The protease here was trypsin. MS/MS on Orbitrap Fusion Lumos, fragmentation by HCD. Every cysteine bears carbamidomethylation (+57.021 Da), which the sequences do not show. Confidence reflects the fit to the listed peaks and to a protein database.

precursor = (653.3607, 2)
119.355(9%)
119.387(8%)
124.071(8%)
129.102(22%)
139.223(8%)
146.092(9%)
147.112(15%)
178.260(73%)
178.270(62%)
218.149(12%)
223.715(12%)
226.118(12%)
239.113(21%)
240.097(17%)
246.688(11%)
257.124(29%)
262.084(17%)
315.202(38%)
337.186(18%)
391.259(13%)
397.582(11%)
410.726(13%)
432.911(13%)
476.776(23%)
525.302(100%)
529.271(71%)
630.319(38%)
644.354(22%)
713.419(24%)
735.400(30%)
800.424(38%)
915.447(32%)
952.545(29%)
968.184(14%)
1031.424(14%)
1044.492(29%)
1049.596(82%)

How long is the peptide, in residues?
It contains 13 residues.

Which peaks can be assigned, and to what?
525.302 → y11++
1049.596 → y11
315.202 → y3
257.124 → b2
952.545 → y10
713.419 → y7
476.776 → y10++
129.102 → y1-H2O
644.354 → precursor-H2O++
239.113 → b2-H2O
337.186 → internal PPAA
240.097 → b2-NH3
147.112 → y1
218.149 → y2
226.118 → internal QP

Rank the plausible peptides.
QQPPAAPTTVPAK
Probability correct: 0.99